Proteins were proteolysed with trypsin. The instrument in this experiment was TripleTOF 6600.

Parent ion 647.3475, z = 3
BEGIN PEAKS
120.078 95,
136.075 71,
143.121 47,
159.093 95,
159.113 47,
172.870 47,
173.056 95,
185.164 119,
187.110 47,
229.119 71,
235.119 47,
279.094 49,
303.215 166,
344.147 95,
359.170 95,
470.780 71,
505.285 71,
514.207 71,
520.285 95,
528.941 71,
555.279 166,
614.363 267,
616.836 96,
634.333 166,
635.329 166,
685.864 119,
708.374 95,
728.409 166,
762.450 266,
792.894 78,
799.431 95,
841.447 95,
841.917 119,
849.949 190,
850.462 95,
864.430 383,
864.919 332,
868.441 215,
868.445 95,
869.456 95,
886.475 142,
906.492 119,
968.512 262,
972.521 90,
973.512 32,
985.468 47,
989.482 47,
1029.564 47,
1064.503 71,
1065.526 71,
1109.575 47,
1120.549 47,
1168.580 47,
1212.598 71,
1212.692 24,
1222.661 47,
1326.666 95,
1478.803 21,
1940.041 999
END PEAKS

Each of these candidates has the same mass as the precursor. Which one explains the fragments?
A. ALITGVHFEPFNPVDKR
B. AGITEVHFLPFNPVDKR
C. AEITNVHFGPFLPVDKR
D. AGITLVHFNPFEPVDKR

B. Looking at matched b and y ions, we get 6 for A, 11 for B, 3 for C and 6 for D.

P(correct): 0.99
Fragment ions: [(120.078, "imm F"), (303.215, "y2"), (359.170, "internal-PFN"), (614.363, "y5"), (616.836, "y10++"), (708.374, "b7"), (728.409, "y6"), (799.431, "y13++"), (841.447, "y14-NH3++"), (849.949, "y14++"), (906.492, "y15++"), (968.512, "b9"), (972.521, "y8"), (1326.666, "b12"), (1940.041, "prec")]